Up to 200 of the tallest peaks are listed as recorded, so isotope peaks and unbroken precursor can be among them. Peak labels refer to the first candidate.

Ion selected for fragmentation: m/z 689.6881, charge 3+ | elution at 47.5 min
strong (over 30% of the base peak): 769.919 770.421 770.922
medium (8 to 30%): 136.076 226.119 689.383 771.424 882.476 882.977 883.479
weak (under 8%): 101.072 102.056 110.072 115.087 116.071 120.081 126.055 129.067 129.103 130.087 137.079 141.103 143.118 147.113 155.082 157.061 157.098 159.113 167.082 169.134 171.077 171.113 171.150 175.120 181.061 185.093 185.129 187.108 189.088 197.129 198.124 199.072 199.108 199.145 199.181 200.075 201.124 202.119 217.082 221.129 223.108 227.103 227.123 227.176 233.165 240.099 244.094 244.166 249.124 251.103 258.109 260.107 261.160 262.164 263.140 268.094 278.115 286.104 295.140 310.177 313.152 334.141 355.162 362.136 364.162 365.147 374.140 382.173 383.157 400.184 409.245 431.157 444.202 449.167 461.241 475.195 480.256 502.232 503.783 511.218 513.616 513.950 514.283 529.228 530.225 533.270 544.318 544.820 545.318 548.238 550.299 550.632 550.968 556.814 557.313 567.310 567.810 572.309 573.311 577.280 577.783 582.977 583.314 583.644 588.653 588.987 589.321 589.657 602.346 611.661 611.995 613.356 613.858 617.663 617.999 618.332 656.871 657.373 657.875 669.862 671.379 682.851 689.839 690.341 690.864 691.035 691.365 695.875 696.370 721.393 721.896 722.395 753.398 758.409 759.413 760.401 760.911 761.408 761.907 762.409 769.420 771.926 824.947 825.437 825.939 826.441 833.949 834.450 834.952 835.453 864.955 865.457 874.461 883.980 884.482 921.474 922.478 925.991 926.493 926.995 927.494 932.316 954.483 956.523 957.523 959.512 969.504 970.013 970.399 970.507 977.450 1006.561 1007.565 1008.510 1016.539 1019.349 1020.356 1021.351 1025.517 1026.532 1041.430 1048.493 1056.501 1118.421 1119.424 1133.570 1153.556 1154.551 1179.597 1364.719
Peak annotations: [(101.072, "imm Q"), (102.056, "a1"), (157.098, "internal-SP-CO"), (167.082, "internal-SP-H2O"), (169.134, "internal-PV-CO"), (175.120, "y1"), (185.093, "internal-SP"), (189.088, "a2"), (197.129, "internal-PV"), (198.124, "internal-PQ-CO"), (199.072, "b2-H2O"), (199.108, "internal-PE-CO"), (201.124, "internal-SL"), (217.082, "b2"), (226.119, "internal-PQ"), (227.103, "internal-PE"), (227.123, "internal-PQ isotope"), (240.099, "internal-QE-H2O"), (258.109, "internal-QE"), (286.104, "b3-H2O"), (295.140, "internal-SPQ-H2O"), (313.152, "internal-SPQ"), (355.162, "internal-QPE"), (383.157, "b4-H2O"), (400.184, "internal-SSPQ"), (511.218, "b5-H2O"), (529.228, "b5"), (533.270, "y4"), (556.814, "y9++"), (557.313, "y9++ isotope"), (588.653, "y15+++"), (588.987, "y15+++ isotope"), (589.321, "y15+++ 2nd isotope"), (589.657, "y15+++ 3rd isotope"), (613.356, "y10++"), (613.858, "y10++ isotope"), (617.663, "y16+++"), (617.999, "y16+++ isotope"), (618.332, "y16+++ 2nd isotope"), (656.871, "y11++"), (657.373, "y11++ isotope"), (657.875, "y11++ 2nd isotope"), (721.393, "y12++"), (721.896, "y12++ isotope"), (722.395, "y12++ 2nd isotope"), (760.401, "y6"), (760.911, "y13-H2O++"), (761.408, "y13-NH3++"), (761.907, "y13-NH3++ isotope"), (762.409, "y13-NH3++ 2nd isotope"), (769.919, "y13++"), (770.421, "y13++ isotope"), (770.922, "y13++ 2nd isotope"), (771.424, "y13++ 3rd isotope"), (824.947, "y14-H2O++"), (825.437, "y14-NH3++"), (825.939, "y14-NH3++ isotope"), (826.441, "y14-NH3++ 2nd isotope"), (833.949, "y14++"), (834.450, "y14++ isotope"), (834.952, "y14++ 2nd isotope"), (835.453, "y14++ 3rd isotope"), (882.476, "y15++"), (882.977, "y15++ isotope"), (883.479, "y15++ 2nd isotope"), (883.980, "y15++ 3rd isotope"), (925.991, "y16++"), (926.493, "y16++ isotope"), (926.995, "y16++ 2nd isotope"), (927.494, "y16++ 3rd isotope"), (956.523, "y8"), (957.523, "y8 isotope"), (969.504, "y17++"), (970.013, "y17++ isotope"), (970.507, "y17++ 2nd isotope")]
Best match: Q(+0.98)SSPQPESLRPVNLTQER
Assignment confidence: 99%
Modifications: deamidation on Q1; Chemical formula: C86H143N27O32; Precursor mass error: +1.6 ppm; Explained intensity: 65%; Bond coverage: 13 of 17; Source protein: Protein transport protein Sec24B (SEC24B, O95487); Precursor neutral mass: 2066.042 Da; Residues the ladder does not order: P11-V12, N13-L14, T15-E17

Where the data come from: Species sampled: Homo sapiens. Recorded for this sample: material: bladder tissue; method: LC-MS/MS, Q Exactive HF. These are HCD spectra.